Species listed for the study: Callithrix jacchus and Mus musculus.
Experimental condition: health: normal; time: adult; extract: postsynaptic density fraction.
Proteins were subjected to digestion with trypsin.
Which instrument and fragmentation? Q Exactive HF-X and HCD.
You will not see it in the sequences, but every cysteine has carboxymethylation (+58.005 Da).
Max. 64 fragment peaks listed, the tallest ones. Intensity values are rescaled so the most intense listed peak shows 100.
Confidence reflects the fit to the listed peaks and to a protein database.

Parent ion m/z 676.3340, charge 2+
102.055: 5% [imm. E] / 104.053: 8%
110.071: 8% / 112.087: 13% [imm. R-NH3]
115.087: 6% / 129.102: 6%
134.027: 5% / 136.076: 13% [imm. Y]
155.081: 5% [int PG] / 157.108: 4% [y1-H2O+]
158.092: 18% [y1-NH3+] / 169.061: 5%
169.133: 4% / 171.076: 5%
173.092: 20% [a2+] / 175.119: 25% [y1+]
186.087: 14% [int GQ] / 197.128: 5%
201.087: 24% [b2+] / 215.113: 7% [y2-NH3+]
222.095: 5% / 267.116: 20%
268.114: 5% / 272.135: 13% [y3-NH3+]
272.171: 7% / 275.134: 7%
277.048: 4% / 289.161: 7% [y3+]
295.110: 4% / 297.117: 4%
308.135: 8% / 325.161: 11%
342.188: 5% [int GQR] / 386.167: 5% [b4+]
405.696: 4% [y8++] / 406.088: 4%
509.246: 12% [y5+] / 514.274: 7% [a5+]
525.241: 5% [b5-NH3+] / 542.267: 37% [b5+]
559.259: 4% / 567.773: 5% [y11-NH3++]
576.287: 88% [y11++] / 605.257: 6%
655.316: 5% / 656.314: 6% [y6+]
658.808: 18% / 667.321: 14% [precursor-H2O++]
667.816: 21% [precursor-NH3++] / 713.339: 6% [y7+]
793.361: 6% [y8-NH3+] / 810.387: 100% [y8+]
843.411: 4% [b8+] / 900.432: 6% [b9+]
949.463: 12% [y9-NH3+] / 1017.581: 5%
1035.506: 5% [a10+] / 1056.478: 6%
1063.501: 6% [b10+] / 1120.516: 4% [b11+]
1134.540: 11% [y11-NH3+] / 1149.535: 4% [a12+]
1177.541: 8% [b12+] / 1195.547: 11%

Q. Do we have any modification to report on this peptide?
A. Modifications to report: none.

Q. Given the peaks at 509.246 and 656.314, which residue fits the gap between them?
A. The peaks are 147.068 apart, matching phenylalanine (F) with residue mass 147.068.

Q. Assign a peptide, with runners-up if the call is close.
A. {"AEGQRPGFGYGGR": 0.90}

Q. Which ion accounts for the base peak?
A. Identity of m/z 810.387: y8+ - the last 8 residues (PGFGYGGR), charge 1+.